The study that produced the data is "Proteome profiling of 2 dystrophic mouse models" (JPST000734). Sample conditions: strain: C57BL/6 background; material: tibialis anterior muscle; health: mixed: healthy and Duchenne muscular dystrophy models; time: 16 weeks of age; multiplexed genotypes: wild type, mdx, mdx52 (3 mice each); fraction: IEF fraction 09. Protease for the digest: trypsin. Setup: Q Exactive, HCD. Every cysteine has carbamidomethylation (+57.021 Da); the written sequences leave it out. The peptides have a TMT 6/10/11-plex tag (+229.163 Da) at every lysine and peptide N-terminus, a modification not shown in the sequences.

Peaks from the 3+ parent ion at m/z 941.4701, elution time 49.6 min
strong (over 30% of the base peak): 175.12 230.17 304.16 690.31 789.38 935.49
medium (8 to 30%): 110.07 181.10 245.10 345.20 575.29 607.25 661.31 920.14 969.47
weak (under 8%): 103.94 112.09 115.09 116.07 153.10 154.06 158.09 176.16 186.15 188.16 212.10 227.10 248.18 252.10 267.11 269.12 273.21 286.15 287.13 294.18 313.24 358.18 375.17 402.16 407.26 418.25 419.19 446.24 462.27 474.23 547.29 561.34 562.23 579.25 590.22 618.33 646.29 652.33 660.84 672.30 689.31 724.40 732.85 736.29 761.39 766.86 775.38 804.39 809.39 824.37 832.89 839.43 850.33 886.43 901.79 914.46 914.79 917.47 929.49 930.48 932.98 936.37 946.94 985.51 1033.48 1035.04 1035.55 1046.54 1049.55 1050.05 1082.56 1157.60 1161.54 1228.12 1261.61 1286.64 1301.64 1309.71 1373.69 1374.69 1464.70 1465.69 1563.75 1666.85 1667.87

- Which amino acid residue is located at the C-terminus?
  Arginine (R).

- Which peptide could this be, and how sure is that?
  DTEDVPM[Oxidation]ILVGNKCDLEDER
Assignment confidence: 0.99
Alternatives: none

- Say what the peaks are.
  y_2+ (304.16) | b_4+ (690.31) | b_5+ (789.38) | y_1+ (175.12) | tag ion (230.17) | y_5+ (661.31) | b_1+ (345.20) | p-CH4SO+++ (920.14) | int. PM[Oxidation] (245.10) | b_7-CH4SO+ (969.47) | b_3+ (575.29) | y_2-NH3+ (287.13) | y_3+ (419.19) | y_1-NH3+ (158.09) | a_5+ (761.39) | b_2+ (446.24) | y_2-H2O+ (286.15) | imm R-NH3 (112.09) | y_10+ M+1 (1465.69) | b_8-CH4SO+ (1082.56) | a_2+ (418.25) | b_4-H2O+ (672.30) | y_10+ (1464.70) | y_10++ (732.85) | a_3+ (547.29) | b_6+ (886.43) | b_7+ (1033.48) | y_3-NH3+ (402.16) | int. PM[Oxidation]I (358.18) | y_7+ (936.37) | y_11+ (1563.75)